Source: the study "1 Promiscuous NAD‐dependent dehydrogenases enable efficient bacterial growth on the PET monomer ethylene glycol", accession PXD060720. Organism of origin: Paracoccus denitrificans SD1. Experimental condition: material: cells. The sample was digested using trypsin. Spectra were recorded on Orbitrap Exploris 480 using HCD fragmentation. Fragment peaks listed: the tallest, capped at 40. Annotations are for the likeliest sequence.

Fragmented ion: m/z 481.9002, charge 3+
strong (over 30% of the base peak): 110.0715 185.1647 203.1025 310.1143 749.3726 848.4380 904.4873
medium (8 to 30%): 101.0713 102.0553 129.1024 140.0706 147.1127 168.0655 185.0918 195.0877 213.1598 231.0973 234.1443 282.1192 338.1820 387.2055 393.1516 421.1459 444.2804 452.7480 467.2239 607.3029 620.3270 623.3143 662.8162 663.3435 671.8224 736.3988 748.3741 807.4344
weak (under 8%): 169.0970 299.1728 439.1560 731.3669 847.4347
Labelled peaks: 338.1820: y2 +YR; 467.2239: y3 +E; 623.3143: y5 +GV; 736.3988: y6 +L; 807.4344: y7 +A; 904.4873: y8 +P; 452.7480: y8++; 607.3029: y11++ +N(+0.98)GH; 671.8224: y12++ +E; 231.0973: b2 +TE; 662.8162: y12-H2O++; 203.1025: a2; 169.0970: int PA; 195.0877: int GH; 310.1143: int N(+0.98)GH; 439.1560: int EN(+0.98)GH; 102.0553: Imm-E; 110.0715: Imm-H
Sequences that fit:
- TEN(+0.98)GHPALGVEYR (prob. 95%)
Formula: C62H94N18O22
Calculated monoisotopic mass: 1442.6790 Da
Error: -0.2 ppm
Backbone bonds with an ion: 8 of 12
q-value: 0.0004
Protein: DUF1852 domain-containing protein (Pden_1354, A1B1R2)
Protein positions: 186-198
Organism: Paracoccus denitrificans